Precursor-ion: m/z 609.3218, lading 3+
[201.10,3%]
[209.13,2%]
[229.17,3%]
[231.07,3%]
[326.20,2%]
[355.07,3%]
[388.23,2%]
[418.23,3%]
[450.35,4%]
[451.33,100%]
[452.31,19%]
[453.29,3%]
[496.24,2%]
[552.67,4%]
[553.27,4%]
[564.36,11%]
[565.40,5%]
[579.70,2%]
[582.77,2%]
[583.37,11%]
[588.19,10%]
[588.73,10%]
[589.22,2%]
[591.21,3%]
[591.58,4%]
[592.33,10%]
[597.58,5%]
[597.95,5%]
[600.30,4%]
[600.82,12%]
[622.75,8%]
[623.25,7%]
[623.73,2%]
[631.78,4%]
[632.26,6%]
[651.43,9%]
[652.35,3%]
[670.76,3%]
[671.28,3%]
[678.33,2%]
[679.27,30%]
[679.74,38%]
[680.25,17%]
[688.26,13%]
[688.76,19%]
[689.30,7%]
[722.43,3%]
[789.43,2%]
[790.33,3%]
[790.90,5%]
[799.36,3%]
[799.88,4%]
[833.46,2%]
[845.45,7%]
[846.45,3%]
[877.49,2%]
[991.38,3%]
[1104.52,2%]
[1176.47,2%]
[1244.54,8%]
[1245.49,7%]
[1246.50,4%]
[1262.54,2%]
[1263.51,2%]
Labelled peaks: 451.33 (y1), 564.36 (y2), 651.43 (y3), 722.43 (y4), 799.36 (y12(2+)), 229.17 (b2), 991.38 (b9), 496.24 (b9(2+)), 1104.52 (b10), 588.73 (b11(2+)), 1262.54 (b12), 631.78 (b12(2+)), 688.76 (b13(2+)), 1244.54 (b12-H2O), 679.74 (b13-H2O(2+)), 201.10 (a2), 452.31 (y1 isotope), 565.40 (y2 isotope), 652.35 (y3 isotope), 1245.49 (b12-H2O isotope)
Hits:
  DLNSDMDSILASLK[+304.2071], 0.99
Modifications: a TMTpro tag on K14
Chemical formula: C71[13C]7H133N17[15N]2O28S
Calculated monoisotopic mass: 1824.9464 Da
Bond coverage: 6 of 13
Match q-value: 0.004
Protein match: Trifunctional enzyme subunit alpha, mitochondrial (HADHA, P40939)
Protein positions: 647-660
Protein's organism: Homo sapiens
Neutral mass: 1824.944 Da
Residues the ladder does not order: D1-L2, N3-I9

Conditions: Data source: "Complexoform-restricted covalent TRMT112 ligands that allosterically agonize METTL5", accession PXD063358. Sample species: Homo sapiens. Recorded for this sample: strain: Ramos; material: cells; extract: streptavidin enrichment of probe-labelled proteins (protein-directed ABPP); method: TMT multiplex, MS3, Orbitrap; multiplexed conditions: DMSO or competitors FWG-1A, FWG-1B, FWG-2A, FWG-2B (50 µM, 3 h) followed by alkyne probes FWG-3A, FWG-3B, FWG-4A, FWG-4B (10 µM, 1 h); fraction: 07. The enzyme used for digestion was trypsin. Fragmented using CID. Fragment masses are of low resolution, good to about 0.5 m/z.